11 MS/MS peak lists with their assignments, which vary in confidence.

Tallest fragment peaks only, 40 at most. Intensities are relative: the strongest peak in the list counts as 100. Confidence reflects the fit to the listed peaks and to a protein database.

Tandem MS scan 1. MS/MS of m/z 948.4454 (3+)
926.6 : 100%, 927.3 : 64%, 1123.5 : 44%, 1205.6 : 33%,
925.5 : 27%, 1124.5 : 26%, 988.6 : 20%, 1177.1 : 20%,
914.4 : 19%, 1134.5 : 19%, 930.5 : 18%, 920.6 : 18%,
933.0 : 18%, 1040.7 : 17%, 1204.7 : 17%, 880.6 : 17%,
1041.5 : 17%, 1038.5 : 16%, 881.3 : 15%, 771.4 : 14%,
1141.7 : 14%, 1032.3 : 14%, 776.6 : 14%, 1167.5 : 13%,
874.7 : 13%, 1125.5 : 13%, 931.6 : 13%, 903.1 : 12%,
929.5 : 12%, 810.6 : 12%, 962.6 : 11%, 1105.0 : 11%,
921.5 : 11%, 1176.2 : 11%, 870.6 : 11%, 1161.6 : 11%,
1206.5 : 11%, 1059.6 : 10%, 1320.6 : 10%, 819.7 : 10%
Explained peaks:
925.5 y7
1038.5 y8
1167.5 y9
819.7 y13++
1105.0 y18++
1161.6 y19++
962.6 b9
1204.7 b11
1040.7 b18++
Peptide candidates:
#1 TTSDDLKNSLEEGM[Oxidation]HEIYLTEIMR with an M+2 precursor (prob. 0.50)
#2 TTSDDLKN[Deamidated]SLEEGM[Oxidation]HEIYLTEIMR with an M+1 precursor (prob. 0.40)

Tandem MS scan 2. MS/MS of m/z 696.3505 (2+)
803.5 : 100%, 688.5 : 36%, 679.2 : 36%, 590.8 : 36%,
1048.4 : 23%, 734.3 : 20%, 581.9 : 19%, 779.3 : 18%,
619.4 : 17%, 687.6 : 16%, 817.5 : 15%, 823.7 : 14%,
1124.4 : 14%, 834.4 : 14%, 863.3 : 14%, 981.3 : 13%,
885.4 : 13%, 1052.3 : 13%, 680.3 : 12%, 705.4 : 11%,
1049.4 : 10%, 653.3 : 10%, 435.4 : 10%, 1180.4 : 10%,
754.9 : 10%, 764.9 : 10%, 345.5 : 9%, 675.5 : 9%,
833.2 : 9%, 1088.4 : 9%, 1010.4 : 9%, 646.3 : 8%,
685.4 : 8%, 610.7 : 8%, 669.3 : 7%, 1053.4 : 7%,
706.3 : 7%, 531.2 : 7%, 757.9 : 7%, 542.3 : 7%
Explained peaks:
705.4 y6
833.2 y7
669.3 b6-H2O
1048.4 b9-H2O
531.2 a5
1049.4 b9-H2O 13C
Peptide candidates:
#1 LVQAFQYTDIHG (prob. 0.60)

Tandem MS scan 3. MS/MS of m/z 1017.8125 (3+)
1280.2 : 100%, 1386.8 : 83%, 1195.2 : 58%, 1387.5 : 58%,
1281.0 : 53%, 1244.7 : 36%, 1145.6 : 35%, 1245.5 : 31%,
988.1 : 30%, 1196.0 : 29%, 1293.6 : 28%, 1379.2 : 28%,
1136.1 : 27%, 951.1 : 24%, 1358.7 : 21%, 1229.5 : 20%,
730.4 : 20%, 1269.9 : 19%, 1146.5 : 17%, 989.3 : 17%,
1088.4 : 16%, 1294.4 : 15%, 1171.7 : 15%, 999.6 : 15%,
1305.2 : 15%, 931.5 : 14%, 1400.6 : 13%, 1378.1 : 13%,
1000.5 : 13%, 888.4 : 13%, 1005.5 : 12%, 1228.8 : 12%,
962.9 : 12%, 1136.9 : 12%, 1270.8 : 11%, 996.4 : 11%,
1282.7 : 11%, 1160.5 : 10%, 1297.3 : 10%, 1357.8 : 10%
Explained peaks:
730.4 y6
888.4 y8
931.5 y16++
988.1 y17++
1088.4 y19++
1145.6 y20++
1195.2 y21++
1244.7 y22++
1280.2 y23++
1386.8 y26++
1160.5 b22++
1282.7 b24++
1387.5 b26++
1171.7 b12-NH3
1400.6 b14-H2O
Peptide candidates:
#1 NYGGVAVVDLSLDDFKGM[Oxidation]C[Methylthio]DGTPFPITR with an M+2 precursor (prob. 0.85)
Monoisotopic mass: 3048.4031 Da
Residues the ladder does not order: N1-Y2, G3-V5, L10-S11, D13-D20, G21-T22, P23-F24, P25-I26, T27-R28

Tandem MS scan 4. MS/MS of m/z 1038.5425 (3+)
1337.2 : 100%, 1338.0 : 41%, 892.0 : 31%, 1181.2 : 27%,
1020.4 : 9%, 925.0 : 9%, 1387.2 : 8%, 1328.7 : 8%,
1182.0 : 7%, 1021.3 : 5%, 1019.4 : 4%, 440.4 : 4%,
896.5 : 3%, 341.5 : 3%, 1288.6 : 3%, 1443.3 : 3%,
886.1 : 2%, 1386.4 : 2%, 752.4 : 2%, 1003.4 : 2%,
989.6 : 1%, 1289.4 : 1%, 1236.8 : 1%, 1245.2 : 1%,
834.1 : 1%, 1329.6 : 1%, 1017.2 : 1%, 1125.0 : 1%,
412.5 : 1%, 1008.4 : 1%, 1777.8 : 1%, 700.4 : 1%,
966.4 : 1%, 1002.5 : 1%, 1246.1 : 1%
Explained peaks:
896.5 y8
1181.2 y22++
1288.6 y24++
1337.2 y25++
892.0 y25+++
1387.2 y26++
925.0 y26+++
1443.3 y27++
341.5 b3
440.4 b4
752.4 b7
Peptide candidates:
#1 INIVPSQPAENGQVINATNQKPPTNPTNR with an M+1 precursor (prob. 0.80)

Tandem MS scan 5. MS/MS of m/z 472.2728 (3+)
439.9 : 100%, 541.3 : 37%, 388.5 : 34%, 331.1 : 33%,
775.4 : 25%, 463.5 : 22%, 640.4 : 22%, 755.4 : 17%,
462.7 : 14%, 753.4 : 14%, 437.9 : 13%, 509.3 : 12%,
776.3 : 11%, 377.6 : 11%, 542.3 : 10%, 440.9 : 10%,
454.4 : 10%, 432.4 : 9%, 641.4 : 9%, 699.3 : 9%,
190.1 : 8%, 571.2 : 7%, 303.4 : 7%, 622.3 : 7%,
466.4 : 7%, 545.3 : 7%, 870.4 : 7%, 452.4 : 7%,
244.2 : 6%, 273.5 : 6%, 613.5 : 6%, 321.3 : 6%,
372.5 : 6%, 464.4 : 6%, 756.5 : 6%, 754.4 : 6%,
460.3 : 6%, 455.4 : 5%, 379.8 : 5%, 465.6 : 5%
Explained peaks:
432.4 y3
545.3 y4
331.1 y5++
775.4 y6
388.5 y6++
437.9 y7++
541.3 b5
640.4 b6
755.4 b7
870.4 b8
622.3 b6-H2O
542.3 b5 13C
641.4 b6 13C
756.5 b7 13C
776.3 y6 13C
Peptide candidates:
#1 RLVTAVN[Deamidated]DIEKR (prob. 0.90)
Monoisotopic mass: 1413.7940 Da
Residues the ladder does not order: R1-A5, E10-R12

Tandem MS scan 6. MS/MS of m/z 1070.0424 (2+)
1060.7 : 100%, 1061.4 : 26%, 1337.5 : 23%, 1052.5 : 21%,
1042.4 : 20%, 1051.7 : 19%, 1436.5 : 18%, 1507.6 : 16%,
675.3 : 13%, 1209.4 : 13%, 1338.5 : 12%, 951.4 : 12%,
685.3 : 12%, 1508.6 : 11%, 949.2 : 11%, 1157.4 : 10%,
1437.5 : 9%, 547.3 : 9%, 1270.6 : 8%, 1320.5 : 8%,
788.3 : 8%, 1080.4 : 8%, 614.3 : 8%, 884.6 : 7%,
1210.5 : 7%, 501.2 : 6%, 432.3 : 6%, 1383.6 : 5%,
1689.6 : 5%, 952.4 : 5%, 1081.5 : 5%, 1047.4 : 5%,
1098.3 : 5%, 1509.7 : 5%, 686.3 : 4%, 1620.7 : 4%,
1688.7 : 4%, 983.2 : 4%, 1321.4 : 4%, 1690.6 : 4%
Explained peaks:
432.3 y3
547.3 y4
675.3 y5
788.3 y6
951.4 y7
1080.4 y8
1209.4 y9
1337.5 y10
1436.5 y11
1507.6 y12
1620.7 y13
884.6 y14++
949.2 y15++
1320.5 y10-NH3
501.2 b4-NH3
614.3 b5-NH3
685.3 b6-NH3
1688.7 b14-H2O
1689.6 b14-NH3
1060.7 parent-H2O++
1061.4 parent-NH3++
686.3 b6-NH3 13C
952.4 y7 13C
1081.5 y8 13C
1210.5 y9 13C
1321.4 y10-NH3 13C
1338.5 y10 13C
1437.5 y11 13C
1508.6 y12 13C
1690.6 b14-NH3 13C
Peptide candidates:
#1 QLEFLAVQEEYIKDEQR with an M+1 precursor (prob. 0.95)
Monoisotopic mass: 2137.0691 Da
Residues the ladder does not order: Q1-L2, E15-R17

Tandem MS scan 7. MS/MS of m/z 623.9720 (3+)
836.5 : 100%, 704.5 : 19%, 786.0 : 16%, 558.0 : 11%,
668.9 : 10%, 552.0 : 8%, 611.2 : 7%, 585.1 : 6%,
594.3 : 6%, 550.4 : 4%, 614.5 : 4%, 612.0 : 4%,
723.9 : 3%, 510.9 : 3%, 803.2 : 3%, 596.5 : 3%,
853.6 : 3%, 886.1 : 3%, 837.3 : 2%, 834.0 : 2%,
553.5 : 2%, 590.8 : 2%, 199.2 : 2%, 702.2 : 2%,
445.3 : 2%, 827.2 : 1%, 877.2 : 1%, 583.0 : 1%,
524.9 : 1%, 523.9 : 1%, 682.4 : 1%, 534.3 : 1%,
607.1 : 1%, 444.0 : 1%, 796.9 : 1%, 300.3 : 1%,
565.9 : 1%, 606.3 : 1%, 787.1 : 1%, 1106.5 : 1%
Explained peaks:
611.2 y11++
668.9 y12++
704.5 y13++
786.0 y14++
836.5 y15++
558.0 y15+++
886.1 y16++
552.0 y15-H2O+++
853.6 b16-H2O++
Peptide candidates:
#1 VVTYADN[Deamidated]GYGFEAVVHK (prob. 0.95)
Monoisotopic mass: 1868.8945 Da
Residues the ladder does not order: N7-K17

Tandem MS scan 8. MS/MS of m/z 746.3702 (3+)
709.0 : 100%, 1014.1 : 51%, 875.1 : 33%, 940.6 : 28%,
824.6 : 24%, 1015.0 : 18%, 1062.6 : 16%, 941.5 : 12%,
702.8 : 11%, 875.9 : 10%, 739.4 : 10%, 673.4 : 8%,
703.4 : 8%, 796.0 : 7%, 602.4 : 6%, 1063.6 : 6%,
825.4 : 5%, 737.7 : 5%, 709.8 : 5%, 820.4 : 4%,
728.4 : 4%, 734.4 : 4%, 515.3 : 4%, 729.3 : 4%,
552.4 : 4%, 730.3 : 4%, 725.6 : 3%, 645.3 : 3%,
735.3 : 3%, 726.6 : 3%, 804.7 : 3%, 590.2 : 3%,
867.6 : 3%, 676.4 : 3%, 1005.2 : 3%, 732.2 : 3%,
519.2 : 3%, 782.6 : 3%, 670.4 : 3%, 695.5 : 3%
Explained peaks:
515.3 y4
602.4 y5
673.4 y6
820.4 y7
645.3 y12++
739.4 y14++
796.0 y15++
824.6 y16++
875.1 y17++
940.6 y18++
1014.1 y19++
1062.6 y20++
590.2 b5
709.0 b14++
Peptide candidates:
#1 IPFMTGITSGEGGFFASIINR with a sodium ion in place of a proton (+21.982 Da) (unlocalised) (prob. 0.90)

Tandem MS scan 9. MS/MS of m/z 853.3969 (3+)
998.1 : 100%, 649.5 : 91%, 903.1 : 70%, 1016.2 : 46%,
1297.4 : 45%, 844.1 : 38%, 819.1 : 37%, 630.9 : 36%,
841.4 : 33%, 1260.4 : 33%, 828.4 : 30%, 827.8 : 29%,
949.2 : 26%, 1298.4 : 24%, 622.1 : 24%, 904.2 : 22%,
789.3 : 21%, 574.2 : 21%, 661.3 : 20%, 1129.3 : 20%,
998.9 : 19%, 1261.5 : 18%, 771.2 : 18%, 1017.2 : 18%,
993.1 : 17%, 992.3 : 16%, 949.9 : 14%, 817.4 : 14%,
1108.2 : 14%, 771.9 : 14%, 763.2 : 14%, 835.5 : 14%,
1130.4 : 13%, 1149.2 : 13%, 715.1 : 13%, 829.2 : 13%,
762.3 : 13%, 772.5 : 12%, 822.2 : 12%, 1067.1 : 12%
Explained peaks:
574.2 y4
903.1 y7
1016.2 y8
1129.3 y9
1297.4 y11
649.5 y11++
1260.4 b11
630.9 b11++
715.1 b13++
771.2 b14++
827.8 b15++
949.2 b17++
992.3 b18++
1067.1 b19++
762.3 b14-H2O++
904.2 y7 13C
1017.2 y8 13C
1130.4 y9 13C
1261.5 b11 13C
1298.4 y11 13C
Peptide candidates:
#1 VTEKNTEVEETPALINQSC[Methylthio]YDK with an M+1 precursor (prob. 0.75)
#2 VTEKN[Deamidated]TEVEETPALINQSC[Methylthio]YDK (prob. 0.10)

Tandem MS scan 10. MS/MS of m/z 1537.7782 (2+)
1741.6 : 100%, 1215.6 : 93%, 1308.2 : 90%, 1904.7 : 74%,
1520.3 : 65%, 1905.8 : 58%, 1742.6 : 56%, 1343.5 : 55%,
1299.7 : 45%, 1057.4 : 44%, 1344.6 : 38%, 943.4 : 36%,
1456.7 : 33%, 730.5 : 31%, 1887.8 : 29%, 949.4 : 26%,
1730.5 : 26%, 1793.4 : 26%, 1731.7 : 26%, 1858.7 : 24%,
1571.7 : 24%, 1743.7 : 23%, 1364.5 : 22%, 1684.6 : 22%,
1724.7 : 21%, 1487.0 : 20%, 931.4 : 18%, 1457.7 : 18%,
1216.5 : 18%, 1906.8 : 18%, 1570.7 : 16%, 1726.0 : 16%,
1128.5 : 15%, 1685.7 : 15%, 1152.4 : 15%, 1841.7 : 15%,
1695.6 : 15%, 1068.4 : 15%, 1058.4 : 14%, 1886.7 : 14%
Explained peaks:
730.5 y7
943.4 y9
1057.4 y10
1128.5 y11
1215.6 y12
1343.5 y13
1456.7 y14
1570.7 y15
1684.6 y16
1741.6 y17
1904.7 y18
1308.2 y24++
1364.5 y25++
1487.0 y27++
949.4 b8
1730.5 b15
1858.7 b16
1724.7 y17-NH3
1886.7 y18-H2O
1887.8 y18-NH3
931.4 b8-H2O
1841.7 b16-NH3
1058.4 y10 13C
1216.5 y12 13C
1344.6 y13 13C
1457.7 y14 13C
1685.7 y16 13C
1742.6 y17 13C
1905.8 y18 13C
Peptide candidates:
#1 TPFLPFFVGYYGNNIQSANNVNSVALAR with an M+1 precursor (prob. 0.85)
#2 TPFLPFFVGYYGNN[Deamidated]IQSANNVNSVALAR (prob. 0.05)
Monoisotopic mass: 3072.5458 Da
Residues the ladder does not order: P2-F3, P5-V8, G9-Y10, N20-V21, N22-R28

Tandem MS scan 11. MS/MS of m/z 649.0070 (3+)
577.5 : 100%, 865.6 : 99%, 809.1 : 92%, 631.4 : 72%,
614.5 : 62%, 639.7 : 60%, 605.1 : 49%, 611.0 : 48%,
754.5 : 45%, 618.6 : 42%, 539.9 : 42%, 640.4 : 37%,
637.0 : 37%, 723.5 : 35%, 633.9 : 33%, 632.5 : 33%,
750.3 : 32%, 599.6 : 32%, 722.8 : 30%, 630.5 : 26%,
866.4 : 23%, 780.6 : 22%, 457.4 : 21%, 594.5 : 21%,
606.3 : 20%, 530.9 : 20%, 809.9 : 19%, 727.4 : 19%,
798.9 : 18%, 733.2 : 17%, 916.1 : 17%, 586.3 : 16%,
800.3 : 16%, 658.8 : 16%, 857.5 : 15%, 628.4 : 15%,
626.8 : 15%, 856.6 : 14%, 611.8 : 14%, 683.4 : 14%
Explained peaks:
457.4 y4
586.3 y5
733.2 y6
658.8 y11++
722.8 y12++
780.6 y13++
809.1 y14++
865.6 y15++
577.5 y15+++
916.1 y16++
628.4 b6
Peptide candidates:
#1 LTIGDKPEGWNFEKPGR with an M+1 precursor (prob. 0.99)
Monoisotopic mass: 1942.9901 Da
Residues the ladder does not order: P7-N11, K14-R17

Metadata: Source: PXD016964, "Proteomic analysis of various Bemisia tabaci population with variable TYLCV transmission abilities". The sample was sourced from Bemisia tabaci. The sample: material: whole adult insects; medium: cotton seedlings. The sample was digested using trypsin. Run on LTQ Orbitrap Velos. Fragment tolerance: 0.5 m/z.